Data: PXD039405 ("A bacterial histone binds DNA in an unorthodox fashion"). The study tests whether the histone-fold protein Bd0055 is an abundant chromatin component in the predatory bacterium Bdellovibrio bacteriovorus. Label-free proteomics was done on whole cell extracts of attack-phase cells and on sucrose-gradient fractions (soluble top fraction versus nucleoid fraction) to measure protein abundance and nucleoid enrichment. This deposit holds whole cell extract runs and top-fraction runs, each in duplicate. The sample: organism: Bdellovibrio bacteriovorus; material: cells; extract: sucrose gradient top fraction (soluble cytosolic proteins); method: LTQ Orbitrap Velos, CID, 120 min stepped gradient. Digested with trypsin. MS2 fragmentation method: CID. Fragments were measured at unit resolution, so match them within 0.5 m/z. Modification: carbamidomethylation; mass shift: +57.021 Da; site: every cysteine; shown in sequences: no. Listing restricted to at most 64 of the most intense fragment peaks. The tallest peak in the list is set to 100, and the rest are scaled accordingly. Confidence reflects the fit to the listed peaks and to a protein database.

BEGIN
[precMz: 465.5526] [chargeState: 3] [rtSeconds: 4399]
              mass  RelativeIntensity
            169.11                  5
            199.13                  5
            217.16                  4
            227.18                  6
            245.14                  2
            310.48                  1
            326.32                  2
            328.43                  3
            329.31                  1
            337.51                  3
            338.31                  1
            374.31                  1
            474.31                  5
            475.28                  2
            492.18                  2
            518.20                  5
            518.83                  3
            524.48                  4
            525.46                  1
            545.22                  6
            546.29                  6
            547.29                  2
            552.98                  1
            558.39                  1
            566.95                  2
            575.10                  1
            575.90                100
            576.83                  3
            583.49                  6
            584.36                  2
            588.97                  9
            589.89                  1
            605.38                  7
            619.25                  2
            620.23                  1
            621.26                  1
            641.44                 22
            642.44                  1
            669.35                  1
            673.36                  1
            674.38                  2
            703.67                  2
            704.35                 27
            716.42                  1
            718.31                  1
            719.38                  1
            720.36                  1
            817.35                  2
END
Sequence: LMDSMDLERER (98%)
Molecular formula: C55H95N17O21S2
Monoisotopic mass: 1393.6330 Da
Protein's organism: Bdellovibrio bacteriovorus
Precursor neutral mass: 1393.636 Da
Order taken from the database: S4-M5, D6-L7, E8-R11
Peak assignments:
a_2	217.16
b_2-H2O	227.18
b_2	245.14
y_8++	518.20
y_9++	575.90
y_4	588.97
y_4 isotope	589.89
y_10++	641.44
y_6	817.35